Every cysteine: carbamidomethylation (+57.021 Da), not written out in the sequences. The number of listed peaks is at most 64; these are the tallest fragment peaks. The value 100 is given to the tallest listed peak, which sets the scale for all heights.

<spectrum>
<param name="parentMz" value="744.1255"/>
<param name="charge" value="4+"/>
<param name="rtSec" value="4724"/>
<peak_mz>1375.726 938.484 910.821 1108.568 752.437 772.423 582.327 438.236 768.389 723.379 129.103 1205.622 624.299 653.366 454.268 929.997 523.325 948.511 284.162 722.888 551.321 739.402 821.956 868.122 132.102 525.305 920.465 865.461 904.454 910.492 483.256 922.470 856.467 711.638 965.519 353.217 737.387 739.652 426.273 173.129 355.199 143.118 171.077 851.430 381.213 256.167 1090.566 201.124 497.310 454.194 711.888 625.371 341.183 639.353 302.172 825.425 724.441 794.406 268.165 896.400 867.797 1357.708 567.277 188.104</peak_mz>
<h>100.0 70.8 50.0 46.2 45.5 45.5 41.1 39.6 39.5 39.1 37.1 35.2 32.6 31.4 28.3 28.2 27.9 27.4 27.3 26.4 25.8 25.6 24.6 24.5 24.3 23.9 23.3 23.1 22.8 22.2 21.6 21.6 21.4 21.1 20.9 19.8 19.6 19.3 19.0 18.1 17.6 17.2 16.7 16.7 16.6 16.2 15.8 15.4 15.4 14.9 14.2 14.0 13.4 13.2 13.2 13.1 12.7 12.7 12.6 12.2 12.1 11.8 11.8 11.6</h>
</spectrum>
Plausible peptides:
- TVTIKTIETRDGEVVSEAMQQQHEML (prob. 90%)
Elemental formula: C124H209N35O45S2
Monoisotopic mass: 2972.4583 Da
Explained intensity: 19%
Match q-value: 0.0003
Protein's organism: Pogona vitticeps
Peak annotations:
132.102  y1
173.129  a2
201.124  b2
284.162  b3-H2O
302.172  b3
722.888  b13++
772.423  b14++
821.956  b15++
856.467  b16-H2O++
896.400  y7-NH3
904.454  b24+++
929.997  b17++
965.519  b18++

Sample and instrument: The study covers Anolis carolinensis and Pogona vitticeps. The study tests whether genes linked to claws (hair keratin homologs and epidermal differentiation complex genes EDYM1 and EDCCs) are expressed as proteins in lizard claws. Claws or claw-bearing toes and skin of the green anole and bearded dragon were compared by shotgun proteomics. Enzyme: trypsin. Instrument: Orbitrap Exploris 480 (fragmentation by HCD).